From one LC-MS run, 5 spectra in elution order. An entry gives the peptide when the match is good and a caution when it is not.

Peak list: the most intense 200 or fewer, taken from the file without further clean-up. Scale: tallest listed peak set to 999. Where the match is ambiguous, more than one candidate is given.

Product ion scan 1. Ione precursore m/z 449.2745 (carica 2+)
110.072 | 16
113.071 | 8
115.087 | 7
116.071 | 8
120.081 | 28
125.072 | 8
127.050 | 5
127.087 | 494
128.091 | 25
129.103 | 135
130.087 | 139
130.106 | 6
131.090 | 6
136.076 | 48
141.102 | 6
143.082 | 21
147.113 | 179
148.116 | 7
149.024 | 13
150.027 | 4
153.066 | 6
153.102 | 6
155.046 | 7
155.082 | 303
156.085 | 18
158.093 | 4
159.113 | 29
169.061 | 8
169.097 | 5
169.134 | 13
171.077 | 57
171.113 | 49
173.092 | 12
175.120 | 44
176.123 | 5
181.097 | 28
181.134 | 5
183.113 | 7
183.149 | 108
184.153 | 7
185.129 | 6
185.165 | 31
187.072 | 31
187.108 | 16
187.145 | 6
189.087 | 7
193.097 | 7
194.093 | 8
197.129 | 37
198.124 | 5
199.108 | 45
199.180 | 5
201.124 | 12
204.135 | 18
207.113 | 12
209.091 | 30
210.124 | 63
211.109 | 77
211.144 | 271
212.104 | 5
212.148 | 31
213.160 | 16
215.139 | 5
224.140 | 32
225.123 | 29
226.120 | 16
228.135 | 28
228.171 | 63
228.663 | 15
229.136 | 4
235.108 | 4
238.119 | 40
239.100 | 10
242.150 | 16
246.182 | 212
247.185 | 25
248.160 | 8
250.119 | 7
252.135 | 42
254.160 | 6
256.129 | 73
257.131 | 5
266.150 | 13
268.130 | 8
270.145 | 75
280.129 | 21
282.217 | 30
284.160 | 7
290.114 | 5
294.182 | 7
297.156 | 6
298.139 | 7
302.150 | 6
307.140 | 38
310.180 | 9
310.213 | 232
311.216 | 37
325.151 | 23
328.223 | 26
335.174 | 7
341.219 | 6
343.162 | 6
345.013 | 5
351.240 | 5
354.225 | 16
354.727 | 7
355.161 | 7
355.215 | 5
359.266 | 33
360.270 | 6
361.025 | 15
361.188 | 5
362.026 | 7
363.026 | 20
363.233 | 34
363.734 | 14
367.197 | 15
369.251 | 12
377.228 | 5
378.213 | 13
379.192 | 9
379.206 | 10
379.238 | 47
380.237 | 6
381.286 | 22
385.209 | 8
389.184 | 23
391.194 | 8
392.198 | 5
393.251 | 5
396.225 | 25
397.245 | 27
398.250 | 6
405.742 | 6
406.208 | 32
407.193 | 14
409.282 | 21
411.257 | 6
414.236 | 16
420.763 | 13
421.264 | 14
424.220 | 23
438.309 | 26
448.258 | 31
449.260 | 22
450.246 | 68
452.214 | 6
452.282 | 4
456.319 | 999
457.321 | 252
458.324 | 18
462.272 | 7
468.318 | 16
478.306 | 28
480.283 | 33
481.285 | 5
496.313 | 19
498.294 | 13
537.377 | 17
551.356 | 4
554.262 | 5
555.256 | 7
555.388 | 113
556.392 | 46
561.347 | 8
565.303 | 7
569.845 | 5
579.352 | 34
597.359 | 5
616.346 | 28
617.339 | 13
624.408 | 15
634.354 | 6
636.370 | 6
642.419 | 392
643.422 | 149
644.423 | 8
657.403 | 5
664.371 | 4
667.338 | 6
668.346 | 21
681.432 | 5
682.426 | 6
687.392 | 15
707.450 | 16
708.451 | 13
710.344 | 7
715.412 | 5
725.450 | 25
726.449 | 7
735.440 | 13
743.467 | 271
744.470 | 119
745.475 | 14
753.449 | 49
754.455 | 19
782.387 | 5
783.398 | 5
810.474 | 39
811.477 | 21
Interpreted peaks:
| m/z | ion |
|---|---|
| 147.113 | y(1) |
| 246.182 | y(2) |
| 359.266 | y(3) |
| 456.319 | y(4) |
| 228.663 | y(4)++ |
| 555.388 | y(5) |
| 642.419 | y(6) |
| 743.467 | y(7) |
| 420.763 | y(8)++ |
| 155.082 | b(2) |
| 256.129 | b(3) |
| 343.162 | b(4) |
| 129.103 | y(1)-H2O |
| 130.087 | y(1)-NH3 |
| 228.171 | y(2)-H2O |
| 438.309 | y(4)-H2O |
| 624.408 | y(6)-H2O |
| 725.450 | y(7)-H2O |
| 363.233 | y(7)-H2O++ |
| 238.119 | b(3)-H2O |
| 325.151 | b(4)-H2O |
| 424.220 | b(5)-H2O |
| 634.354 | b(7)-H2O |
| 127.087 | a(2) |
| 228.135 | a(3) |
| 159.113 | internal-SV-CO |
| 169.097 | internal-SV-H2O |
| 169.134 | internal-VP-CO |
| 171.077 | internal-TS-H2O |
| 171.113 | internal-PT-CO |
| 181.097 | internal-PT-H2O |
| 183.149 | internal-PL-CO |
| 185.165 | internal-LV-CO |
| 187.108 | internal-SV |
| 189.087 | internal-TS |
| 197.129 | internal-VP |
| 199.108 | internal-PT |
| 211.144 | internal-PL |
| 213.160 | internal-LV |
| 266.150 | internal-SVP-H2O |
| 284.160 | internal-SVP |
| 310.213 | internal-VPL |
| 385.209 | internal-PTSV |
| 397.245 | internal-SVPL |
| 409.282 | internal-VPLV |
| 128.091 | a(2) 13C |
| 130.106 | y(1)-H2O 13C |
| 131.090 | y(1)-NH3 13C |
| 148.116 | y(1) 13C |
| 156.085 | b(2) 13C |
| 184.153 | internal-PL-CO 13C |
| 212.148 | internal-PL 13C |
| 229.136 | a(3) 13C |
| 247.185 | y(2) 13C |
| 257.131 | b(3) 13C |
| 311.216 | internal-VPL 13C |
| 360.270 | y(3) 13C |
| 363.734 | y(7)-H2O++ 13C |
| 398.250 | internal-SVPL 13C |
| 421.264 | y(8)++ 13C |
| 457.321 | y(4) 13C |
| 458.324 | y(4) 13C2 |
| 556.392 | y(5) 13C |
| 643.422 | y(6) 13C |
| 644.423 | y(6) 13C2 |
| 726.449 | y(7)-H2O 13C |
| 744.470 | y(7) 13C |
| 745.475 | y(7) 13C2 |
ID: GPTSVPLVK
Estimated probability: 99%
Intensity explained: 73%

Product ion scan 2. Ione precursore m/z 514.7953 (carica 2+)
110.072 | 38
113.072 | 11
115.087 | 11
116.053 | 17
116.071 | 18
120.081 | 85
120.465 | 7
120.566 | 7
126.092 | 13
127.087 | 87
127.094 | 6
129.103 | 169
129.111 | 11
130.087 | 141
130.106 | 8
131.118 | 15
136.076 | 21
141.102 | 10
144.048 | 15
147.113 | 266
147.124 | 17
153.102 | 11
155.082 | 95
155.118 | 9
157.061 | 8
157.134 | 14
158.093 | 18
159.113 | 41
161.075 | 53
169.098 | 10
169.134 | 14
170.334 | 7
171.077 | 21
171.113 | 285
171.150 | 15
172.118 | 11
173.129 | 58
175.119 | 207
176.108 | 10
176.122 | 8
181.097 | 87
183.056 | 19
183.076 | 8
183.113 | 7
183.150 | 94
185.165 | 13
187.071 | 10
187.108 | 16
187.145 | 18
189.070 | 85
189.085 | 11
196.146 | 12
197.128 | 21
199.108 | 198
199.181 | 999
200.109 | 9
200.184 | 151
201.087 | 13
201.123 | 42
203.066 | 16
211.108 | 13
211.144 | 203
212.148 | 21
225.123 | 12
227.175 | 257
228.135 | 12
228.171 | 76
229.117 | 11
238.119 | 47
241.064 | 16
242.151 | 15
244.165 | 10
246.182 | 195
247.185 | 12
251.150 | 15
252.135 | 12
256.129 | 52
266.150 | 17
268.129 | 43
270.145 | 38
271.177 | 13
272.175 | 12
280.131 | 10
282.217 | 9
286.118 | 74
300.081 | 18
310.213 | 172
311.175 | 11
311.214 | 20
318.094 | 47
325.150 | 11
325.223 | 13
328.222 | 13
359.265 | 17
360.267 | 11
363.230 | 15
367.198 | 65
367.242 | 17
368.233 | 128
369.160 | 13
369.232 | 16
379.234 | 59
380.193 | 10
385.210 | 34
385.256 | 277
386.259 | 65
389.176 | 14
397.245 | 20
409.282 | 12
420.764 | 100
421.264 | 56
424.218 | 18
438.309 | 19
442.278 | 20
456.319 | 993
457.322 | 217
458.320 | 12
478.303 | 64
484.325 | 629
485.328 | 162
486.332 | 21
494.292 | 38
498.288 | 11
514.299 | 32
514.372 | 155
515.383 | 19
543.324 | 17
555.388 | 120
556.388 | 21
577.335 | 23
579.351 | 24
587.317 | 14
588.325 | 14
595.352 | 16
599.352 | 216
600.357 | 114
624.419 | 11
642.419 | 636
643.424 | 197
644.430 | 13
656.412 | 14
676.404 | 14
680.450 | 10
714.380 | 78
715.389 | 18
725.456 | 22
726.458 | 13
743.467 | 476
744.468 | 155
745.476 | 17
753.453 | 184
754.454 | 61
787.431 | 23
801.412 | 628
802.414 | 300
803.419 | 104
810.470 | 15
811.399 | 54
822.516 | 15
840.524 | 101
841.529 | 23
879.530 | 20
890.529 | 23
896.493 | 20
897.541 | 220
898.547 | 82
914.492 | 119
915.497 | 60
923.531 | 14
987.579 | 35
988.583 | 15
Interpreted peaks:
| m/z | ion |
|---|---|
| 147.113 | y(1) |
| 246.182 | y(2) |
| 359.265 | y(3) |
| 456.319 | y(4) |
| 555.388 | y(5) |
| 642.419 | y(6) |
| 743.467 | y(7) |
| 840.524 | y(8) |
| 420.764 | y(8)++ |
| 897.541 | y(9) |
| 189.070 | b(2) |
| 129.103 | y(1)-H2O |
| 130.087 | y(1)-NH3 |
| 228.171 | y(2)-H2O |
| 438.309 | y(4)-H2O |
| 725.456 | y(7)-H2O |
| 363.230 | y(7)-H2O++ |
| 822.516 | y(8)-H2O |
| 879.530 | y(9)-H2O |
| 369.160 | b(4)-H2O |
| 161.075 | a(2) |
| 238.119 | internal-GPT-H2O |
| 256.129 | internal-GPT |
| 310.213 | internal-VPL |
| 385.210 | internal-PTSV |
| 397.245 | internal-SVPL |
| 409.282 | internal-VPLV |
| 130.106 | y(1)-H2O 13C |
| 247.185 | y(2) 13C |
| 311.214 | internal-VPL 13C |
| 421.264 | y(8)++ 13C |
| 457.322 | y(4) 13C |
| 556.388 | y(5) 13C |
| 643.424 | y(6) 13C |
| 644.430 | y(6) 13C2 |
| 726.458 | y(7)-H2O 13C |
| 744.468 | y(7) 13C |
| 745.476 | y(7) 13C2 |
| 841.529 | y(8) 13C |
| 898.547 | y(9) 13C |
ID: MGPTSVPLVK
Estimated probability: 99%
Intensity explained: 38%

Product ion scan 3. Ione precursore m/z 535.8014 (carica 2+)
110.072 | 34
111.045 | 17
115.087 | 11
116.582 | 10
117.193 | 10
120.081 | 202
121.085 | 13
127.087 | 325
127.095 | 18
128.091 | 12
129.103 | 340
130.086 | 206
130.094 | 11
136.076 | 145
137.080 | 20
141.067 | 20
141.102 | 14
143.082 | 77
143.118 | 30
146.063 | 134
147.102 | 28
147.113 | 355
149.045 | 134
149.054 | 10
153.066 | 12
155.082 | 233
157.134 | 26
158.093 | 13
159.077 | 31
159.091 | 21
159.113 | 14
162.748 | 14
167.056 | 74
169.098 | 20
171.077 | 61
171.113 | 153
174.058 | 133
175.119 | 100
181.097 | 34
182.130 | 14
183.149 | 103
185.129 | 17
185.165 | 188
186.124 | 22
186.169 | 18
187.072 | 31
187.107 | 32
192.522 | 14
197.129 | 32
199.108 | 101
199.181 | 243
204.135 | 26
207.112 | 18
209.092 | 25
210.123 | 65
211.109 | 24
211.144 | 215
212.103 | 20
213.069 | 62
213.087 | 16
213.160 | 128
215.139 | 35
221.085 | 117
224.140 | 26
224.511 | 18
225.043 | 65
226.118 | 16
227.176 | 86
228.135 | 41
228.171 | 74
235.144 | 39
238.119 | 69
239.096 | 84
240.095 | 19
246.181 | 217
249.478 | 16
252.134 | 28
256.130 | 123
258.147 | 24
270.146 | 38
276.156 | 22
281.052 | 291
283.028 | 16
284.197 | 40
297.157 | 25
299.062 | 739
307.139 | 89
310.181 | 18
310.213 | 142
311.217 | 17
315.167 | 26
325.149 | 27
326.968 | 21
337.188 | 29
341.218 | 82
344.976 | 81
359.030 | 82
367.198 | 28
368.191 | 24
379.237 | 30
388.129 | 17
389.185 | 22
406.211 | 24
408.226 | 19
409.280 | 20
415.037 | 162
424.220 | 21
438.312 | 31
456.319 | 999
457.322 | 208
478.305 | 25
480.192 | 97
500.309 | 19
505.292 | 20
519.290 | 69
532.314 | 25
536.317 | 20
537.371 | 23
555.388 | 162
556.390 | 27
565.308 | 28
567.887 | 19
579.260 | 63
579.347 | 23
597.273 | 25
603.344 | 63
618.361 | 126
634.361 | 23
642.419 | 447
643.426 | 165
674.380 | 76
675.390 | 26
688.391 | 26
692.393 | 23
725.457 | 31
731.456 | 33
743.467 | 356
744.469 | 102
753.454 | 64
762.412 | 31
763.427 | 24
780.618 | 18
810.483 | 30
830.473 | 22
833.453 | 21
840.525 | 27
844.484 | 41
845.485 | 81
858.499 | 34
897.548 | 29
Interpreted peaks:
| m/z | ion |
|---|---|
| 147.113 | y(1) |
| 246.181 | y(2) |
| 456.319 | y(4) |
| 555.388 | y(5) |
| 642.419 | y(6) |
| 743.467 | y(7) |
| 840.525 | y(8) |
| 897.548 | y(9) |
| 174.058 | b(1) |
| 129.103 | y(1)-H2O |
| 130.086 | y(1)-NH3 |
| 228.171 | y(2)-H2O |
| 725.457 | y(7)-H2O |
| 213.069 | b(2)-H2O |
| 597.273 | b(6)-H2O |
| 146.063 | a(1) |
| 238.119 | internal-GPT-H2O |
| 256.130 | internal-GPT |
| 310.213 | internal-VPL |
| 409.280 | internal-VPLV |
| 311.217 | internal-VPL 13C |
| 457.322 | y(4) 13C |
| 556.390 | y(5) 13C |
| 643.426 | y(6) 13C |
| 744.469 | y(7) 13C |
ID: (ac)-MGPTSVPLVK
Estimated probability: 99%
Intensity explained: 39%

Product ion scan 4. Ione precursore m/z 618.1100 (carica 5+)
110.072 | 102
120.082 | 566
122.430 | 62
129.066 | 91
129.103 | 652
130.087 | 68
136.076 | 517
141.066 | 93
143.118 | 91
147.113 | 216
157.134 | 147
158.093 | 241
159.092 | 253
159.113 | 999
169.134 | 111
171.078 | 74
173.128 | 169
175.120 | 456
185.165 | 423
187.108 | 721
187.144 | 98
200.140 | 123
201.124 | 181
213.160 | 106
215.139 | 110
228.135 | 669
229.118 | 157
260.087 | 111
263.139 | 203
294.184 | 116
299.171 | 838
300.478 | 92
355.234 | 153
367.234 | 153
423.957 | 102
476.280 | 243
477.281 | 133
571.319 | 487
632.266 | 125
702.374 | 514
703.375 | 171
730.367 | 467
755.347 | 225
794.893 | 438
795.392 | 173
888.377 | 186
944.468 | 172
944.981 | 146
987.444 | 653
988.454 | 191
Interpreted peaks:
| m/z | ion |
|---|---|
| 175.120 | y(1) |
| 476.280 | y(4) |
| 702.374 | y(6) |
| 730.367 | y(12)++ |
| 794.893 | y(13)++ |
| 187.108 | b(2) |
| 987.444 | b(9) |
| 158.093 | y(1)-NH3 |
| 159.113 | a(2) |
| 185.165 | internal-VL-CO |
| 187.144 | internal-IT-CO |
| 200.140 | internal-QV-CO |
| 213.160 | internal-VL |
| 215.139 | internal-IT |
| 228.135 | internal-QV |
| 260.087 | internal-SGD |
| 299.171 | internal-LNA |
| 110.072 | immonium H |
| 136.076 | immonium Y |
| 477.281 | y(4) 13C |
| 703.375 | y(6) 13C |
| 795.392 | y(13)++ 13C |
| 988.454 | b(9) 13C |
ID: VSGDKNEEQVLNAIEAYTEHRPEITSR via the M+1 peak
Estimated probability: 45%
Other candidates: VSGDKNEEQVLN(deam)AIEAYTEHRPEITSR (40%)
Either deamidation, or the instrument picked a heavier isotope.

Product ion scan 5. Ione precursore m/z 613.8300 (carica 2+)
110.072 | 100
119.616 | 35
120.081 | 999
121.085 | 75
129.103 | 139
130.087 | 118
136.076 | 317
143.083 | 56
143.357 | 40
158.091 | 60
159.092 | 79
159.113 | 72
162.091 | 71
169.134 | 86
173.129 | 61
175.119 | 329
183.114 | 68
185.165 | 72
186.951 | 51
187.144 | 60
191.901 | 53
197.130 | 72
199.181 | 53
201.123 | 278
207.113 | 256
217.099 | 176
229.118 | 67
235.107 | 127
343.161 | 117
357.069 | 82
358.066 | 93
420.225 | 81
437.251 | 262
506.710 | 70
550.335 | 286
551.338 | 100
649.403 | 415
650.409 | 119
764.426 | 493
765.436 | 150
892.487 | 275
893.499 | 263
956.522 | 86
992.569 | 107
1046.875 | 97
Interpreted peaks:
| m/z | ion |
|---|---|
| 175.119 | y(1) |
| 437.251 | y(3) |
| 550.335 | y(4) |
| 649.403 | y(5) |
| 764.426 | y(6) |
| 892.487 | y(7) |
| 235.107 | b(2) |
| 158.091 | y(1)-NH3 |
| 420.225 | y(3)-NH3 |
| 217.099 | b(2)-H2O |
| 207.113 | a(2) |
| 343.161 | internal-VQD |
| 120.081 | immonium F |
| 136.076 | immonium Y |
| 121.085 | immonium F 13C |
| 551.338 | y(4) 13C |
| 650.409 | y(5) 13C |
| 765.436 | y(6) 13C |
| 893.499 | y(7) 13C |
ID: FSVQDVIYVR via the M+1 peak
Estimated probability: 90%
Intensity explained: 69%

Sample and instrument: The sample material stems from Homo sapiens. The peptides come from proteins digested with trypsin. Fragmentation type: HCD.